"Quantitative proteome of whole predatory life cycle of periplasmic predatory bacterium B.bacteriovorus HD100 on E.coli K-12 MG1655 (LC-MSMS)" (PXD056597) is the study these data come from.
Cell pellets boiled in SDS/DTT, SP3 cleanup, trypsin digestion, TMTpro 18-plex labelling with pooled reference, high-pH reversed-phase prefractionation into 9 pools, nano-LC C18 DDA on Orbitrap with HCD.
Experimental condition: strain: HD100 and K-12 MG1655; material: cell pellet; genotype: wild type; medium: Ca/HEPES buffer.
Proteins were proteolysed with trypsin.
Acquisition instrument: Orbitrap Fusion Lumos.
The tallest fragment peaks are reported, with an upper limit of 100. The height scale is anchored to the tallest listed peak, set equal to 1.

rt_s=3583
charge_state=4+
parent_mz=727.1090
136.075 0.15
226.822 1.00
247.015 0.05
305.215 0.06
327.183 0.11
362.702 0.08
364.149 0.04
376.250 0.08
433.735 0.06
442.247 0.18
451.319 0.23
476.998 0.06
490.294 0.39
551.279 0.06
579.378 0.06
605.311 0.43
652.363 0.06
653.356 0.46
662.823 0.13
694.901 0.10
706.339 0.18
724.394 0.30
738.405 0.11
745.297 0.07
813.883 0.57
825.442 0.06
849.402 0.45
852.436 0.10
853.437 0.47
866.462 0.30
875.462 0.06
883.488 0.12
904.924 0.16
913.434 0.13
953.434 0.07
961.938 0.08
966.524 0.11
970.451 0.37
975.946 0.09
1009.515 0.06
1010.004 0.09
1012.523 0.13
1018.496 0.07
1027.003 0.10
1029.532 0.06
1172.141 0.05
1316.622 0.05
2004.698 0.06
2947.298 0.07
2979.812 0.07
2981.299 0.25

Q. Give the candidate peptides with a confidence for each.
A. [TMTpro]-ANYAELNQASQSDYYPPNRPFR (0.99)

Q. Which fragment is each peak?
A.
Imm-Y	136.08
intact tag	305.22
int. YAE	364.15
b1	376.25
y7-NH3++	433.74
y7++	442.25
b2	490.29
y9++	605.31
b3	653.36
y10++	662.82
y11++	706.34
b4	724.39
y13++	813.88
a5	825.44
y14++	849.40
b5	853.44
y7-NH3	866.46
y7	883.49
y15-NH3++	904.92
y15++	913.43
y16-NH3++	961.94
b6	966.52
y16++	970.45
y17++	1027.00
y8-NH3	1029.53

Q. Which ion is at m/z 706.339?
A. Peak m/z 706.339 -> y11++: the last 11 residues (SDYYPPNRPFR), charge 2+.

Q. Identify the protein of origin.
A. General secretory pathway protein K (Bd1587, Q6MMN9), residues 190 to 211.

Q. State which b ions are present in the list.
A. b1, b2, b3, b4, b5 and b6.